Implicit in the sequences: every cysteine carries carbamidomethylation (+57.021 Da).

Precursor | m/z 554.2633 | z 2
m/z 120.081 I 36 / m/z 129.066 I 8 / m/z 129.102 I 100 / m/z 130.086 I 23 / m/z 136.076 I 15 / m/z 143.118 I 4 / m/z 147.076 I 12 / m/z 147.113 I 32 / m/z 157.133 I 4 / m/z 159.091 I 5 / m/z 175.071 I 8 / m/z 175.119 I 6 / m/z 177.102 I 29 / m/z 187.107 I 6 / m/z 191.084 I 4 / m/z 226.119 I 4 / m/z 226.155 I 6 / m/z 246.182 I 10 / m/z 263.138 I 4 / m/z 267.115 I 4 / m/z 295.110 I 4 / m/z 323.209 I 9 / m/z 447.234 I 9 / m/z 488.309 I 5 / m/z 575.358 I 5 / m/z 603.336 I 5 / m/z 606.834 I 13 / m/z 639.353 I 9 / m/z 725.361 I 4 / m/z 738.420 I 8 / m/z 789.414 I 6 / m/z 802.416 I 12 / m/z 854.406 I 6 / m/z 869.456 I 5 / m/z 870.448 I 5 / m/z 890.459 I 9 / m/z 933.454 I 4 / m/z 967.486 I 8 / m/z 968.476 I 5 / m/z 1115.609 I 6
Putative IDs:
1. SSMYFM(ox)VVK	99%
PTMs: oxidation on M6; Molecular formula: C50H78N10O14S2; Matched intensity: 61%; Backbone bonds with an ion: 5 of 8; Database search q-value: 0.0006; Species: Fervidobacterium pennivorans; Order taken from the database: F5-V7
Peak assignments:
* 120.081 = Imm-F
* 129.102 = y1-H2O
* 130.086 = y1-NH3
* 136.076 = Imm-Y
* 147.076 = a2
* 147.113 = y1
* 175.071 = b2
* 246.182 = y2
* 575.358 = y5-CH4SO
* 639.353 = y5
* 738.420 = y6-CH4SO
* 802.416 = y6
* 869.456 = y7-CH4SO
* 933.454 = y7

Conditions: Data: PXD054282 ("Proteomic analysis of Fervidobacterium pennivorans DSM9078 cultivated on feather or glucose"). The sample was obtained from Fervidobacterium pennivorans DSM 9078. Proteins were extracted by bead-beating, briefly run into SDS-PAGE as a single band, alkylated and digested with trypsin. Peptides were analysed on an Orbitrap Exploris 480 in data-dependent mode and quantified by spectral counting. Sample conditions: strain: DSM 9078; genome: CP003260. The enzyme used for digestion was trypsin. Mass spectrometer used: Orbitrap Exploris 480.